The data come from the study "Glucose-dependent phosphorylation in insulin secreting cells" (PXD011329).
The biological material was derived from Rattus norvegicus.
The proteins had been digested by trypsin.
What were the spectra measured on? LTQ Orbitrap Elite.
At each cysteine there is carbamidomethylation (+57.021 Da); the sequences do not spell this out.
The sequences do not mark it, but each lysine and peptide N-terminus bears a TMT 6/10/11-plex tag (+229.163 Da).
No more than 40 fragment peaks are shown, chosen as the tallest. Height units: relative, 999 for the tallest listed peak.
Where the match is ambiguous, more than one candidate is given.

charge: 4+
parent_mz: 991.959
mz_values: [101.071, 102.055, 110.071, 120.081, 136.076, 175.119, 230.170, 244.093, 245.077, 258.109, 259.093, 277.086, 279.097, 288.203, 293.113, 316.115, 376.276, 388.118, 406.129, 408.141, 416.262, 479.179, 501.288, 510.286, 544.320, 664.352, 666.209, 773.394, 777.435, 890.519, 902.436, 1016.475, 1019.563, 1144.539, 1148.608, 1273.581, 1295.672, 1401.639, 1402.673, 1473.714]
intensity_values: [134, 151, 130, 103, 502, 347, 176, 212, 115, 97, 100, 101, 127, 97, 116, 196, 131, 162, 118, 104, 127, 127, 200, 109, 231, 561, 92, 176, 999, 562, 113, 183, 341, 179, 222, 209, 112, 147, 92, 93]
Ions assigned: 101.071: Q immonium | 102.055: E immonium | 136.076: Y immonium | 175.119: y1 | 230.170: whole tag | 244.093: internal QD | 245.077: internal DE | 258.109: internal QE | 259.093: internal EE | 277.086: internal EM[Oxidation] | 279.097: internal YD | 288.203: y2 | 293.113: internal YE | 316.115: internal DEA | 388.118: internal EEM[Oxidation]-18 | 406.129: internal EEM[Oxidation] | 408.141: internal YDE | 416.262: y3 | 479.179: internal YDEA | 501.288: b3 | 544.320: y4 | 664.352: b4 | 773.394: y6 | 777.435: b5 | 890.519: b6 | 902.436: y7 | 1016.475: y8 | 1019.563: b7 | 1144.539: y9 | 1148.608: b8 | 1273.581: y10 | 1401.639: y11
Top hit: AEAYLIEEM[Oxidation]YDEAIQDYEAAQEQNENDQQIR
Confidence: almost certain, 99%
Modifications: oxidation on M9; Share of listed intensity explained: 89%; Cleavages seen: 16 of 30; Source protein: DnaJ homolog subfamily C member 3 (Dnajc3, Q9R0T3); Protein positions: 347-377; Precursor neutral mass: 3963.807 Da; Order not shown by the fragments: A1-A3, M9-A20, N26-D27